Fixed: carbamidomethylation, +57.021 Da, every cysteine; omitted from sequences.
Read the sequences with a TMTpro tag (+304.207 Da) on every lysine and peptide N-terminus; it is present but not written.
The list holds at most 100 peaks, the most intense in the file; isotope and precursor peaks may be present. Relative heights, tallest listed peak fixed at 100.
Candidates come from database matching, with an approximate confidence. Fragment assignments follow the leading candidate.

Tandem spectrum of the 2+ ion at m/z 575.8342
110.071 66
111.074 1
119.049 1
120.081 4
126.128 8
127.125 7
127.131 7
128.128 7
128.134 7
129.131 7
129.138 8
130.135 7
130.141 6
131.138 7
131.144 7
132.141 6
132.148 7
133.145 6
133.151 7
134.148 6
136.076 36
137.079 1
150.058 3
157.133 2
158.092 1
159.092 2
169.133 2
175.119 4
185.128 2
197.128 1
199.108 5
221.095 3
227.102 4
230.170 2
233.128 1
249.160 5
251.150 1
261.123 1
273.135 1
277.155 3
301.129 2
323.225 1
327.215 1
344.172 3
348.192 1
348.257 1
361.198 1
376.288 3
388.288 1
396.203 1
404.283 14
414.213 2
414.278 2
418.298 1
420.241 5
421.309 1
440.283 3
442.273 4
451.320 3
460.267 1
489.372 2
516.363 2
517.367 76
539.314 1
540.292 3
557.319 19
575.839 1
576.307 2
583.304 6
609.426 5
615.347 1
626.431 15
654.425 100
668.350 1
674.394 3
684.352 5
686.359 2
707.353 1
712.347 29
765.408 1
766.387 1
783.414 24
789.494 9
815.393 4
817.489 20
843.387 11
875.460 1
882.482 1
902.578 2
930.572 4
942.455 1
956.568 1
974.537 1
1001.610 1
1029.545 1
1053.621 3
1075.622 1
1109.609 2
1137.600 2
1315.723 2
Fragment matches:
y1 150.058
y2 221.095
b1 404.283
b2 517.367
b3 654.425
b4 817.489
b5 930.572
b6 1001.610
a1 376.288
a2 489.372
a3 626.431
a4 789.494
a5 902.578
LA-CO internal 157.133
LA internal 185.128
YL-CO internal 249.160
LH internal 251.150
HY-CO internal 273.135
YL internal 277.155
HY internal 301.129
YLA internal 348.192
LHY internal 414.213
H immonium 110.071
Y immonium 136.076
reporter 126.128
reporter 127.125
reporter 127.131
reporter 128.128
reporter 128.134
reporter 129.131
reporter 129.138
reporter 130.135
reporter 130.141
reporter 131.138
reporter 131.144
reporter 132.141
reporter 132.148
reporter 133.145
reporter 133.151
reporter 134.148
H immonium isotope 111.074
Y immonium isotope 137.079
Top hit: VLHYLAM, 95%
PTMs: only the fixed ones
Formula: C48[13C]7H88N10[15N]2O12S
Explained intensity: 71%
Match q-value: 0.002
Peptide ends: one end was not made by the enzyme

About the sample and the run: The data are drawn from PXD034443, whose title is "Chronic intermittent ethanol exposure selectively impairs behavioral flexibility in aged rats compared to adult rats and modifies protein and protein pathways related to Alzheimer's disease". Sampled organism(s): Rattus norvegicus. Sample conditions: material: hippocampus; time: young adult (8 weeks old at start); tmt mix: ethanol gavage and water gavage rats; fraction: 17. Enzyme used for proteolysis: trypsin. MS instrument: Q Exactive HF.